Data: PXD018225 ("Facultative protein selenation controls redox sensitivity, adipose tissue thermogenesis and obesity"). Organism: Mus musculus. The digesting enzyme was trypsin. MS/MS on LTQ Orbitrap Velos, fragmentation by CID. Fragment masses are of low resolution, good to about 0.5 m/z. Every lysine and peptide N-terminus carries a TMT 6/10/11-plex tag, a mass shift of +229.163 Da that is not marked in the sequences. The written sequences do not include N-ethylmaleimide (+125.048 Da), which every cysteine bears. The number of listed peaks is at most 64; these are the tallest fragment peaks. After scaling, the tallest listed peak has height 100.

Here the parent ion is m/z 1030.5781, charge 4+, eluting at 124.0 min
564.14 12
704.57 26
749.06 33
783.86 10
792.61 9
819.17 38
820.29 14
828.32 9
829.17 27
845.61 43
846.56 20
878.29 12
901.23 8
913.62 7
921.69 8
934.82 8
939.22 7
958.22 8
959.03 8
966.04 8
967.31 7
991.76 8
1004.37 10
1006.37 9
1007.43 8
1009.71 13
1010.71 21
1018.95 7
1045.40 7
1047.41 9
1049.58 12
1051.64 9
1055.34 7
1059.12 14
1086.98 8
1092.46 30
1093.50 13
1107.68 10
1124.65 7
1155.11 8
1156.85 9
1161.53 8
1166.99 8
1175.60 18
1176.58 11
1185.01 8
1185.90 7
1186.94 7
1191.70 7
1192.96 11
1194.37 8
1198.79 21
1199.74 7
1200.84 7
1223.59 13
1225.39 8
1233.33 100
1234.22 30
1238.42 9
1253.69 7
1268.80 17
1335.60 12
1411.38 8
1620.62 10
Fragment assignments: y6 (845.61), y19(2+) (1049.58), y22(2+) +AAQ (1185.01), y23(2+) +P (1233.33), y24(2+) +A (1268.80), b7 (913.62), b13(2+) (749.06), b14(2+) +S (792.61), b24(2+) (1253.69), b23-H2O(2+) (1194.37), y6 13C (846.56)
Sequences that fit:
1) DSTPVIANVVSLASAPAAQPTANTNSVLQGAVPTVTAK	low
Observed mass: 4118.283 Da